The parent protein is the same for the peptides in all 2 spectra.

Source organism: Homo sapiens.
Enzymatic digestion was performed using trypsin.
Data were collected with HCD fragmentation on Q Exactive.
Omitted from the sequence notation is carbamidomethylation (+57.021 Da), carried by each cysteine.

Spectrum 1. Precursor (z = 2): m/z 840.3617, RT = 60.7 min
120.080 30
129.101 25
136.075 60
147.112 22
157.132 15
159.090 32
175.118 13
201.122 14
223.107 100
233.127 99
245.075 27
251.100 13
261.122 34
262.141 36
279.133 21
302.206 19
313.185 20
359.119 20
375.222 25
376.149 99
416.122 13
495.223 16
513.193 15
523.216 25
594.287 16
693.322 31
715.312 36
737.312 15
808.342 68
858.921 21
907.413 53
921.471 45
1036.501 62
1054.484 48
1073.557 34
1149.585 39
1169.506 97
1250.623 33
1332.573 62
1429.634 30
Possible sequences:
#1 SYPYDFVDCSAIDK | 0.90
Interpreted peaks: Imm-F at 120.080; y1-H2O at 129.101; Imm-Y at 136.075; y1 at 147.112; a2 at 223.107; int YP-CO at 233.127; b2 at 251.100; int YP at 261.122; y2 at 262.141; y3 at 375.222; int PYD at 376.149; int PYDF at 523.216; y6 at 693.322; y12²⁺ at 715.312; int PYDFVD at 737.312; y7 at 808.342; y8 at 907.413; y9 at 1054.484; y10 at 1169.506; y11 at 1332.573; y12 at 1429.634

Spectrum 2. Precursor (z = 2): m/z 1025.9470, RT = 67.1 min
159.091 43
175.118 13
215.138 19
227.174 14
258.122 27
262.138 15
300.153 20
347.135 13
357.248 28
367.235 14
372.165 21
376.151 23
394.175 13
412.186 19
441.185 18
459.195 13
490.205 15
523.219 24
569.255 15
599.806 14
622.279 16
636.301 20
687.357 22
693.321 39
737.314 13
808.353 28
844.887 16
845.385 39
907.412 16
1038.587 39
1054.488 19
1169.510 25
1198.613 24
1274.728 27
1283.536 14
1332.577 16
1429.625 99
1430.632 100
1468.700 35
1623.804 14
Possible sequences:
#1 WANSYPYDFVDCSAIDK | 0.99
Interpreted peaks: Imm-W at 159.091; b2 at 258.122; y2 at 262.138; int AID at 300.153; b3 at 372.165; int PYD at 376.151; b4-H2O at 441.185; b4 at 459.195; int PYDF at 523.219; y6 at 693.321; int PYDFVD at 737.314; y7 at 808.353; y8 at 907.412; y9 at 1054.488; y10 at 1169.510; y11 at 1332.577; y12 at 1429.625; y12+i at 1430.632

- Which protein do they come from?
  Lactoperoxidase (LPO, P22079).

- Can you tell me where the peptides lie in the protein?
  WANSYPYDFVDCSAIDK (685-701), SYPYDFVDCSAIDK (688-701).

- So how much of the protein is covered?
  17 of its 712 residues (2%).